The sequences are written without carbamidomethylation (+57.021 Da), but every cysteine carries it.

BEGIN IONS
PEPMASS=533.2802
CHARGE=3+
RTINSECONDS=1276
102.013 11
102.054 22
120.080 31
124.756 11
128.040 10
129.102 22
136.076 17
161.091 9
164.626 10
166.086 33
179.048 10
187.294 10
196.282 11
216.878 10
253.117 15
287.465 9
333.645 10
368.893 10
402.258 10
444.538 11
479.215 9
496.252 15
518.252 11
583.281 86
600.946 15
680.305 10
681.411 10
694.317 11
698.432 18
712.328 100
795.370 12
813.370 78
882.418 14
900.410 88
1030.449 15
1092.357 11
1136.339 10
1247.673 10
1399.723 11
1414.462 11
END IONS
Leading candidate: [Carbamyl]-KRKLESTESRSSF
Confidence: 98%
Modifications: carbamylation on the N-terminus; Formula: C66H112N22O24; Intensity explained: 63%; Backbone bonds with an ion: 7 of 12; From protein: Prelamin-A/C (LMNA, P02545); Neutral mass: 1596.819 Da; Stretches of unproven order: K1-E5, R10-S11
Fragment ions: {"712.328": "y6", "900.410": "y8", "583.281": "y5", "813.370": "y7", "166.086": "y1", "120.080": "imm(F)", "102.054": "imm(E)", "698.432": "b5", "253.117": "y2", "496.252": "y4", "795.370": "y7-18", "694.317": "y6-18", "681.411": "b5-17"}

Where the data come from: Species: Homo sapiens. Note that fragmentation was by HCD.